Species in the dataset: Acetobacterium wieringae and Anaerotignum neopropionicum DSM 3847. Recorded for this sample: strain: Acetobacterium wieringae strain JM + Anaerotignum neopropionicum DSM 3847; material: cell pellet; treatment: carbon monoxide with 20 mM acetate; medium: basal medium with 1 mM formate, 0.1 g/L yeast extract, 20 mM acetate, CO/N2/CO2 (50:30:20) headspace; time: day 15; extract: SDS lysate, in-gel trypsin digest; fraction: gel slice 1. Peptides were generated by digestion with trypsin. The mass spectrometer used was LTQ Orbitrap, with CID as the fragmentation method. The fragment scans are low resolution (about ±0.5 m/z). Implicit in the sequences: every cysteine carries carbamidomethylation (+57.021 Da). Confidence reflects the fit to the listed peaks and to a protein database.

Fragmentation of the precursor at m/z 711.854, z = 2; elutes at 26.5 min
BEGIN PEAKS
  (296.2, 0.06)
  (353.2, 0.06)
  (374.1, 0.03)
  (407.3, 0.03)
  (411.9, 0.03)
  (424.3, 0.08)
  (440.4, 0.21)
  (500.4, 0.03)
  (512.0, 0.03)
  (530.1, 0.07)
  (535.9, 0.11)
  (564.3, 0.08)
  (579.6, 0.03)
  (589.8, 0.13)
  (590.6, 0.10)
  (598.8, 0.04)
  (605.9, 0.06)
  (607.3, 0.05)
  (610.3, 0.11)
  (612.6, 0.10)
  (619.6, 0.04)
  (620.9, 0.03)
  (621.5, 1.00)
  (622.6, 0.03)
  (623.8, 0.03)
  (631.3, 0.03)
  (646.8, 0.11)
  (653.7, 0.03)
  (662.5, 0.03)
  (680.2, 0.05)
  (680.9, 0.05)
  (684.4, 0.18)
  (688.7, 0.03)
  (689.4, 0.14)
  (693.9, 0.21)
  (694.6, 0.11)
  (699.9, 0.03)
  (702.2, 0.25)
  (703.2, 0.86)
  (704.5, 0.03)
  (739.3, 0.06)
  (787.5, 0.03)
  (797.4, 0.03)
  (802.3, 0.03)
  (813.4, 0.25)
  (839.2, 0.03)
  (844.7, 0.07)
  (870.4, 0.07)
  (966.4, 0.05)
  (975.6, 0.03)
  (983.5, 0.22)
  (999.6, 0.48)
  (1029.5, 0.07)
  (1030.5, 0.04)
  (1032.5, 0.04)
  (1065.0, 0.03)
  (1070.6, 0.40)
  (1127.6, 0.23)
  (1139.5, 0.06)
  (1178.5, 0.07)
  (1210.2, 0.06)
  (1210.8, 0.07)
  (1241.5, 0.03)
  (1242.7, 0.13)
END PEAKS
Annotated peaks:
| m/z | ion |
|---|---|
| 296.2 | y2 +NY |
| 353.2 | y3 +G |
| 424.3 | y4 +A |
| 610.3 | y6 +GE |
| 739.3 | y7 +E |
| 983.5 | y9 +PF |
| 1139.5 | y10 +R |
| 605.9 | y11^2 +A |
| 662.5 | y12^2 +I |
| 440.4 | b4 |
| 684.4 | b6 +PF |
| 813.4 | b7 +E |
| 870.4 | b8 +G |
| 999.6 | b9 +E |
| 1070.6 | b10 +A |
| 535.9 | b10^2 |
| 1127.6 | b11 +G |
| 621.5 | b12^2 +N |
| 966.4 | y9-NH3 |
| 703.2 | precursor-H2O^2 |
Top hit: VIARPFEGEAGNY, very strong, 99%
PTMs: none | Elemental formula: C64H95N17O20 | Calculated mass: 1421.6939 Da | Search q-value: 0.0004 | Organism: Anaerotignum neopropionicum | Measured neutral mass: 1421.693 Da | Order not shown by the fragments: P5-F6